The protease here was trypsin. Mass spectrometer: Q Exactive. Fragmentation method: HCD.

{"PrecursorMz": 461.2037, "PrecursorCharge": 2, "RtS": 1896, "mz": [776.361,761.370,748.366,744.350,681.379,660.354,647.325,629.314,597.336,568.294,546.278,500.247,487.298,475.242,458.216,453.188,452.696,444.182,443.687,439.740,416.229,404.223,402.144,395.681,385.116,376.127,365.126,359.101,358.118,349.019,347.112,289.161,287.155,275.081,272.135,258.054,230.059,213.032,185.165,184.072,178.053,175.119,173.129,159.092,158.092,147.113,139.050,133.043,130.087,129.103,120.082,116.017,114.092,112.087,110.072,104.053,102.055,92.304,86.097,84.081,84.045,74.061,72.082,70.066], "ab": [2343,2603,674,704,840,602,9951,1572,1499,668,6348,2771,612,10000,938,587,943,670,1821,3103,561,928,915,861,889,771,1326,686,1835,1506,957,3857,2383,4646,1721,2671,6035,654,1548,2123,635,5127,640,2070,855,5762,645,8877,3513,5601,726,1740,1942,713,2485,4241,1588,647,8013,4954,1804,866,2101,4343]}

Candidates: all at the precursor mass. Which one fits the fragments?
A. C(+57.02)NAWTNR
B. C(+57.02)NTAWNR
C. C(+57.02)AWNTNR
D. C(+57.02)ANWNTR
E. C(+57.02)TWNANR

Best fit: B
Count of matched b and y ions: 5 for A, 8 for B, 3 for C, 2 for D and 3 for E.

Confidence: 99%
Fragment annotation: 175.12 (y(1)); 289.16 (y(2)); 475.24 (y(3)); 546.28 (y(4)); 647.33 (y(5)); 761.37 (y(6)); 275.08 (b(2)); 376.13 (b(3)); 158.09 (y(1)-NH3); 272.14 (y(2)-NH3); 458.22 (y(3)-NH3); 629.31 (y(5)-H2O); 258.05 (b(2)-NH3); 358.12 (b(3)-H2O); 359.10 (b(3)-NH3); 133.04 (a(1)); 74.06 (Imm-T); 112.09 (Imm-R-NH3); 159.09 (Imm-W)